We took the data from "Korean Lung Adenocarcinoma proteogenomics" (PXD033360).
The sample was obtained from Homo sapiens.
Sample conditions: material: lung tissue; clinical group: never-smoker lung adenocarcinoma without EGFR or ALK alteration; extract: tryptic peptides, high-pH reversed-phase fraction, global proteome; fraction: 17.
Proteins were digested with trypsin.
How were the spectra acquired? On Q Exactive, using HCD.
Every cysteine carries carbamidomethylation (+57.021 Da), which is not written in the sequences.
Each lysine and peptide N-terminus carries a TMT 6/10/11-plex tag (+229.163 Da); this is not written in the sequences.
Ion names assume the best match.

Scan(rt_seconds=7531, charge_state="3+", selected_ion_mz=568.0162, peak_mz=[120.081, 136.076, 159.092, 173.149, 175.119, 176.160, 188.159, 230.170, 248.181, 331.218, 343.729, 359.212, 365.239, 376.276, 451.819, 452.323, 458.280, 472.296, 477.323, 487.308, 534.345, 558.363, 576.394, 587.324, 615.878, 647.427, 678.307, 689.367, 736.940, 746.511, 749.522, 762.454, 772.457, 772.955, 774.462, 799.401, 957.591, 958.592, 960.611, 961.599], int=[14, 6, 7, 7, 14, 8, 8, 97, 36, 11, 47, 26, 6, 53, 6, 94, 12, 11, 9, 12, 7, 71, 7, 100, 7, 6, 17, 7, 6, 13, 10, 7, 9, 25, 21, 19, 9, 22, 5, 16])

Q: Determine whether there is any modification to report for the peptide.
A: No reportable modification.

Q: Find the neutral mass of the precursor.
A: Using (m/z − 1.00728) × 3, the mass is 1701.027 Da.

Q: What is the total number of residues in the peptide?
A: 9 amino acid residues.

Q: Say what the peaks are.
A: 230.170 is cleaved tag, 331.218 is a1+, 359.212 is b1+, 376.276 is y1+, 452.323 is y4++, 472.296 is b2+, 558.363 is y6++, 587.324 is b3+, 615.878 is y7++, 799.401 is b5+

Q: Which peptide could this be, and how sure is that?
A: ELDPDGLKK (confidence 98%)

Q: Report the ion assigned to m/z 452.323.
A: m/z 452.323 represents y4++, namely the last 4 residues (GLKK), charge 2+.

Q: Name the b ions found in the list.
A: b1, b2, b3 and b5.

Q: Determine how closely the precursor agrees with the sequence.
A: By calculation the m/z is 568.0167, which means an error of -0.8 ppm.